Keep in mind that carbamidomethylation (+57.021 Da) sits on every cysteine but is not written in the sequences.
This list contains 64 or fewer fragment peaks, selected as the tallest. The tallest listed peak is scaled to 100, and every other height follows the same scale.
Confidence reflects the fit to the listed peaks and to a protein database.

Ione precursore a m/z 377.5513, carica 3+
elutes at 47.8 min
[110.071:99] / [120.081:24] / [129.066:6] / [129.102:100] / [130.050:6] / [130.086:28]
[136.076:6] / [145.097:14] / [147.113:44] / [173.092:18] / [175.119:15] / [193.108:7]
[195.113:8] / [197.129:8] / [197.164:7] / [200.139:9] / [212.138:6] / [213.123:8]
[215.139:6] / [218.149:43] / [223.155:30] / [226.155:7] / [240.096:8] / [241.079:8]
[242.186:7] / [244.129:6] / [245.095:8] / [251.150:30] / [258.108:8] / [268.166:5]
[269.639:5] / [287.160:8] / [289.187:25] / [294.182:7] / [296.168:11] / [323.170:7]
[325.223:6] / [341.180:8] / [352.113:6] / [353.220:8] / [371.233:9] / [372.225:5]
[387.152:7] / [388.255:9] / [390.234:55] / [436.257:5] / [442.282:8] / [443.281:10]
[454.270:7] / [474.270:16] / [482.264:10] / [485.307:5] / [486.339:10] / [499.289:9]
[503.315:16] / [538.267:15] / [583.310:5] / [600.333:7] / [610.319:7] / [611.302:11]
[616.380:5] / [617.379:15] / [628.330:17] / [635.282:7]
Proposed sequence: KIEQELTAAK
Confidence in the match: secure, 99%
Mods: none
Monoisotopic mass: 1129.6343 Da
Precursor mass error: -2.0 ppm
Explained intensity: 46%
Backbone bonds with an ion: 7 of 9
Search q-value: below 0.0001
From protein: Charged multivesicular body protein 4b (Chmp4b, Q9D8B3)
Species: Mus musculus
Precursor neutral mass: 1129.632 Da
Stretches of unproven order: K1-I2, E3-Q4
Peak identities: 129.102: y1-H2O, 130.086: y1-NH3, 145.097: y3(2+), 147.113: y1, 200.139: y2-H2O, 218.149: y2, 242.186: b2, 244.129: internal-TAA, 289.187: y3, 353.220: b3-H2O, 372.225: y4-H2O, 387.152: internal-EQE, 390.234: y4, 482.264: b4-NH3, 485.307: y5-H2O, 499.289: b4, 503.315: y5, 600.333: a5, 610.319: b5-H2O, 611.302: b5-NH3, 628.330: b5

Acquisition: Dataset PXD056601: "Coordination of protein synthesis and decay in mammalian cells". The sample originates from Mus musculus. The digesting enzyme was trypsin. Setup: Orbitrap Exploris 480, HCD.